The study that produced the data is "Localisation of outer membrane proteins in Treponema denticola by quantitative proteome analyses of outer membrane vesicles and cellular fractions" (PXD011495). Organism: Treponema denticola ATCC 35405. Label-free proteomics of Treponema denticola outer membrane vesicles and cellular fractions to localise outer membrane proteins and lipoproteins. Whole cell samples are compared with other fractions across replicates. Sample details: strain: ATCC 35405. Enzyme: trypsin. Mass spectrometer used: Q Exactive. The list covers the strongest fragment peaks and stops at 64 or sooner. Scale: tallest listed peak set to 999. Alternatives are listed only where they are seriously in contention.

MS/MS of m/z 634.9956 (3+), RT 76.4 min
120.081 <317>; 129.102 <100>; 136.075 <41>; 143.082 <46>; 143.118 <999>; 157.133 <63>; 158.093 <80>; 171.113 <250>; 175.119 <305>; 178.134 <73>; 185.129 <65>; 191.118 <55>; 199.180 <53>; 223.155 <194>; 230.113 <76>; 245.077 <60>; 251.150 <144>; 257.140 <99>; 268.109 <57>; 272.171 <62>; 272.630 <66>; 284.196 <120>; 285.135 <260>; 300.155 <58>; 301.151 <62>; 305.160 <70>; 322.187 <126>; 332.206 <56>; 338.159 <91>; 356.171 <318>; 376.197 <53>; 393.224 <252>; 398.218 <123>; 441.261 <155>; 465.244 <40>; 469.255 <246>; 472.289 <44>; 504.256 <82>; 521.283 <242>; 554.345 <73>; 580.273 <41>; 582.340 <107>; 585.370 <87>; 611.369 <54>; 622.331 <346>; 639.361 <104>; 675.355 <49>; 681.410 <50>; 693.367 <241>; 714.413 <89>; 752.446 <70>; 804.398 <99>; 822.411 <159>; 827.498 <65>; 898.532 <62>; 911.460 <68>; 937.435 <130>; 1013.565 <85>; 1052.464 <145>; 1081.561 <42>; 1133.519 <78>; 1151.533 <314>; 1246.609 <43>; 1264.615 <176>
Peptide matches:
  GILAFHIVDDEATQAFR | 0.99
Molecular formula: C86H131N23O26
Calculated monoisotopic mass: 1901.9636 Da
Matched intensity: 80%
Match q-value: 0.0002
Protein match: Protein translocase subunit SecD (secD, Q73PW4)
Residues: 233-249
Order not shown by the fragments: G1-I2, A4-H6
Peak annotations:
120.081 <317> <Imm-F>; 129.102 <100> <?>; 136.075 <41> <?>; 143.082 <46> <?>; 143.118 <999> <a2+>; 157.133 <63> <int. LA-CO>; 158.093 <80> <y1-NH3+>; 171.113 <250> <b2+>; 175.119 <305> <y1+>; 178.134 <73> <?>; 185.129 <65> <int. LA>; 191.118 <55> <?>; 199.180 <53> <?>; 223.155 <194> <int. HI-CO>; 230.113 <76> <int. TQ>; 245.077 <60> <int. DE>; 251.150 <144> <int. HI>; 257.140 <99> <int. FH-CO>; 268.109 <57> <?>; 272.171 <62> <?>; 272.630 <66> <?>; 284.196 <120> <b3+>; 285.135 <260> <int. FH>; 300.155 <58> <?>; 301.151 <62> <int. ATQ>; 305.160 <70> <y2-NH3+>; 322.187 <126> <y2+>; 332.206 <56> <?>; 338.159 <91> <?>; 356.171 <318> <int. AFH>; 376.197 <53> <y3-NH3+>; 393.224 <252> <y3+>; 398.218 <123> <int. FHI>; 441.261 <155> <?>; 465.244 <40> <int. HIVD>; 469.255 <246> <int. LAFH>; 472.289 <44> <?>; 504.256 <82> <y4-NH3+>; 521.283 <242> <y4+>; 554.345 <73> <?>; 580.273 <41> <?>; 582.340 <107> <?>; 585.370 <87> <?>; 611.369 <54> <a6+>; 622.331 <346> <y5+>; 639.361 <104> <b6+>; 675.355 <49> <y6-H2O+>; 681.410 <50> <?>; 693.367 <241> <y6+>; 714.413 <89> <?>; 752.446 <70> <b7+>; 804.398 <99> <y7-H2O+>; 822.411 <159> <y7+>; 827.498 <65> <?>; 898.532 <62> <?>; 911.460 <68> <?>; 937.435 <130> <y8+>; 1013.565 <85> <?>; 1052.464 <145> <y9+>; 1081.561 <42> <b10+>; 1133.519 <78> <y10-H2O+>; 1151.533 <314> <y10+>; 1246.609 <43> <y11-H2O+>; 1264.615 <176> <y11+>